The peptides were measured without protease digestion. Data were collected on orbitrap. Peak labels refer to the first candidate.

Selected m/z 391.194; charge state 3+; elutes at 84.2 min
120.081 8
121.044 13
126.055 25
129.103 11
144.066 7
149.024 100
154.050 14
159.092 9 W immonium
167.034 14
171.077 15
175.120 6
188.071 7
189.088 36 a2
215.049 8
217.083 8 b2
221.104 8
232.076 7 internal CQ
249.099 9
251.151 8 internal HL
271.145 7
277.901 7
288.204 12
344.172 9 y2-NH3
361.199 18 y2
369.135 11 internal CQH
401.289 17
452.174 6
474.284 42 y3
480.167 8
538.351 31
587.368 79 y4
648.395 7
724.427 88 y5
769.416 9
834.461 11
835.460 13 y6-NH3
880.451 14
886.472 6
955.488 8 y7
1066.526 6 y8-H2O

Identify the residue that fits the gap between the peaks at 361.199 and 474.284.
The separation is 113.085, consistent with leucine or isoleucine (L/I) at residue mass 113.084.

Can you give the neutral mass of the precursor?
Result 1170.560 Da; calc: (m/z − 1.00728) × 3.

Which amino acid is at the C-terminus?
W (tryptophan).

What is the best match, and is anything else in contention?
SECQHLIRW - 99%

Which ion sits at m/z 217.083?
The peak at m/z 217.083 belongs to b2, i.e. the first 2 residues (SE), charge 1+.

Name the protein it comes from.
Serine/threonine-protein kinase pim-1 (PIM1, P11309), residues 261 to 269.

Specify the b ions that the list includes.
b2.

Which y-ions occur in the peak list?
y2, y3, y4, y5 and y7.